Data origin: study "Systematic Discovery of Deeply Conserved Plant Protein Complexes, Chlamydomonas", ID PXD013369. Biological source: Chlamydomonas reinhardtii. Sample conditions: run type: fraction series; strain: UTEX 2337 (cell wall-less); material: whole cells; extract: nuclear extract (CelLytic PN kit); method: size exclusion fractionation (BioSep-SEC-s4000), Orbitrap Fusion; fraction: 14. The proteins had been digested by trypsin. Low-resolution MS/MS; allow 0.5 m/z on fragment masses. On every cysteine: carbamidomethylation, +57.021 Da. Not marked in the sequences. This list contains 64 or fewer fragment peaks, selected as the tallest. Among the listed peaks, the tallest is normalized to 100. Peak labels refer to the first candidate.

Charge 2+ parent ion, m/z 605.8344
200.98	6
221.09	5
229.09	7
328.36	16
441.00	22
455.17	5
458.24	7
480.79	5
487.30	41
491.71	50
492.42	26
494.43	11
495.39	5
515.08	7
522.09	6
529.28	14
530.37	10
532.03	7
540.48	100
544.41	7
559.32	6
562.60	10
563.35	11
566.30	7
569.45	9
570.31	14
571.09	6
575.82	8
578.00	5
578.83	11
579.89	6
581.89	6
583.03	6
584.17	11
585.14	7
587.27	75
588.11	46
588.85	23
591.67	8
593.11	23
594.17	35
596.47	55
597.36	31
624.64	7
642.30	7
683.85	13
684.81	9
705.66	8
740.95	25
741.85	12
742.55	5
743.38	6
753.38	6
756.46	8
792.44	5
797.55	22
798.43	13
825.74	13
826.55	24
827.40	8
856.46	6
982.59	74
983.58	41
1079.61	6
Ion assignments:
458.24 y4
529.28 y5 +A
642.30 y6 +L
756.46 y7 +N
982.59 y9 +PE
491.71 y9^2
1079.61 y10 +P
540.48 y10^2
229.09 b2 +MP
455.17 b4 +PE
569.45 b5 +N
753.38 b7 +LA
792.44 b8-18
200.98 a2
596.47 precursor-18^2
983.58 y9 13C
Putative IDs:
1. MPPENLAGLLR - 99%
PTMs: none | Molecular formula: C53H91N15O15S | Calculated monoisotopic mass: 1209.6540 Da | Precursor error: +0.2 ppm | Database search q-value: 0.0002 | Residues the ladder does not order: P3-E4, G8-R11